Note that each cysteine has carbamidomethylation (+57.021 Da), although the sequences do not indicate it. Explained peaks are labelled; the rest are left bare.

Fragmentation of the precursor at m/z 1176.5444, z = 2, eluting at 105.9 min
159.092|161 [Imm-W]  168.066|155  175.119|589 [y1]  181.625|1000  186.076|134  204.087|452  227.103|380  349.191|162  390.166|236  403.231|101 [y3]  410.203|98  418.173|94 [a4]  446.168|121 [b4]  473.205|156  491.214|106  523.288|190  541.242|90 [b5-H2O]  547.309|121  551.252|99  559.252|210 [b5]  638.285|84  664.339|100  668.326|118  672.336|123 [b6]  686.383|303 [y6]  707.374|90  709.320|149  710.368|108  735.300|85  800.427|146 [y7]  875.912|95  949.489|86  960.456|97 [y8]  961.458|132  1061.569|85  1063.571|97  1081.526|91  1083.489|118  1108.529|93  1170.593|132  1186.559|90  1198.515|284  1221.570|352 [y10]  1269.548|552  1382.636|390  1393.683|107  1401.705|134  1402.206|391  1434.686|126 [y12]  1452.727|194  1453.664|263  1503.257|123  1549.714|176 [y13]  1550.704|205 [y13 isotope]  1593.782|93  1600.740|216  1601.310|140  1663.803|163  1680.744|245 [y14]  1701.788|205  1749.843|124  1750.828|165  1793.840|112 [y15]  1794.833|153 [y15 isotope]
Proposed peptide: SGDWLLMDNVNFCNPSVLDR (0.99)
Calculated mass: 2351.0675 Da
Share of listed intensity explained: 28%
Cleavages seen: 11 of 19
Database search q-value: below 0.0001

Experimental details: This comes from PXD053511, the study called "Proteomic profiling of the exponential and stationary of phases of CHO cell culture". This sample is of Cricetulus griseus origin. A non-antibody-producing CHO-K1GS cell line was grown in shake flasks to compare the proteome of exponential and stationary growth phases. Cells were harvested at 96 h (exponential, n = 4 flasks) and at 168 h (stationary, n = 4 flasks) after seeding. Recorded for this sample: strain: CHO-K1GS (non-antibody producing); material: cell pellet; medium: CD FortiCHO with 4 mM L-glutamine; treatment: cycloheximide before harvest; dose: 100 µg/ml for 5 min; time: 96 h (exponential phase). Enzymatic digestion was performed using trypsin. How were the spectra acquired? On Orbitrap Eclipse, using HCD.